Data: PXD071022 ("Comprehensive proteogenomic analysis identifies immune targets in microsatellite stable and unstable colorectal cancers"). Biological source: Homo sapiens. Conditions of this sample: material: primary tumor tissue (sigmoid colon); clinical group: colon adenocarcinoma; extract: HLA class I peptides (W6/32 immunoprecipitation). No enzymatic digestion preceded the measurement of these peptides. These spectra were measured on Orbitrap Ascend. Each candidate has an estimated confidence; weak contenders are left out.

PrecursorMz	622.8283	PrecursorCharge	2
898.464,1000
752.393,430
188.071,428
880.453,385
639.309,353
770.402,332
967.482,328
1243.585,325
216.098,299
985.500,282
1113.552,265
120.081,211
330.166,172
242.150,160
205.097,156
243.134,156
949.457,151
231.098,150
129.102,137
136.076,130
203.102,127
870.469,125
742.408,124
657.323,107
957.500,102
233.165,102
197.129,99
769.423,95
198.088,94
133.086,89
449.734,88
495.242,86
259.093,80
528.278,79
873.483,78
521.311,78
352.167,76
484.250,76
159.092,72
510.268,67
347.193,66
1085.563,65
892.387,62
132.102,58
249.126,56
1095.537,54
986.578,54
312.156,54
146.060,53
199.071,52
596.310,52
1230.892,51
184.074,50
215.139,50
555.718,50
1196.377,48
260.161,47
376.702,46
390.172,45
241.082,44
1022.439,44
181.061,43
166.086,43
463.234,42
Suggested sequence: EEIRELQSQI
Match confidence: confident, 99%
Monoisotopic mass: 1243.6408 Da
Error: +1.0 ppm
Explained intensity: 65%
Backbone bonds with an ion: 8 of 9
Source protein: Keratin, type II cytoskeletal 8 (KRT8, P05787)
Precursor neutral mass: 1243.642 Da
Identified fragments:
| m/z | ion |
|---|---|
| 132.10 | y1 |
| 198.09 | QS-H2O internal |
| 216.10 | QS internal |
| 231.10 | a2 |
| 241.08 | b2-H2O |
| 242.15 | y2-H2O |
| 243.13 | y2-NH3 |
| 259.09 | b2 |
| 260.16 | y2 |
| 330.17 | y3-NH3 |
| 347.19 | y3 |
| 376.70 | b6-H2O++ |
| 449.73 | b7++ |
| 484.25 | b8-H2O++ |
| 510.27 | b4-H2O |
| 528.28 | b4 |
| 639.31 | b5-H2O |
| 657.32 | b5 |
| 742.41 | a6 |
| 752.39 | b6-H2O |
| 770.40 | b6 |
| 870.47 | a7 |
| 873.48 | y7 |
| 880.45 | b7-H2O |
| 898.46 | b7 |
| 957.50 | a8 |
| 967.48 | b8-H2O |
| 985.50 | b8 |
| 986.58 | y8 |
| 1085.56 | a9 |
| 1095.54 | b9-H2O |
| 1113.55 | b9 |